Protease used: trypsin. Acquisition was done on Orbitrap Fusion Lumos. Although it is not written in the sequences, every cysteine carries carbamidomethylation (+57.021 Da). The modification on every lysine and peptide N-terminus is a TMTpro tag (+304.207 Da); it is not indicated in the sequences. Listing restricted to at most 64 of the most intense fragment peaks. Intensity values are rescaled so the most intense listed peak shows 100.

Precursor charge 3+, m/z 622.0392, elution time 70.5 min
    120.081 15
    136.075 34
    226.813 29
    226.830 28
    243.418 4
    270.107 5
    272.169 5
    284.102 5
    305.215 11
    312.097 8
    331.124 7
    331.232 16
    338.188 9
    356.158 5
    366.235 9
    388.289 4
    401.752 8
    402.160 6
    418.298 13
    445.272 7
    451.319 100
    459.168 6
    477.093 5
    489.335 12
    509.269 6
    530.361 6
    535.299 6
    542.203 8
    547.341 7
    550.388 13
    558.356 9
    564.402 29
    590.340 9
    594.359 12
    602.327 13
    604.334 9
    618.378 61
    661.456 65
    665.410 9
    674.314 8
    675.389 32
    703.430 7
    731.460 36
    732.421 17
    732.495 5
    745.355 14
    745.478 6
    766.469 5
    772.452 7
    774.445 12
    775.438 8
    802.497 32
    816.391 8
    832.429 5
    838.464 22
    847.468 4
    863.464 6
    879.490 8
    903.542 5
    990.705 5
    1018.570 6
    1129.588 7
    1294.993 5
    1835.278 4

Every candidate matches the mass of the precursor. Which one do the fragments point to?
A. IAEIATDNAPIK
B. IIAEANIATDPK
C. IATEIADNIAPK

A. Matches (b and y ions) = 12 for A, 4 for B and 6 for C.

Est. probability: 99%
Matched peaks: 305.22 (tag ion), 331.12 (TDN internal), 331.23 (y3^2), 402.16 (ATDN internal), 418.30 (b1), 451.32 (y1), 489.34 (b2), 564.40 (y2), 618.38 (b3), 661.46 (y3), 731.46 (b4), 732.50 (y4), 802.50 (b5), 903.54 (b6), 1018.57 (b7)
Probably mixed in: IGDLCWAAGDQQAR/3 at m/z 622.31, with 703.43 (b4), 745.36 (y7), 816.39 (y8), 863.46 (b5)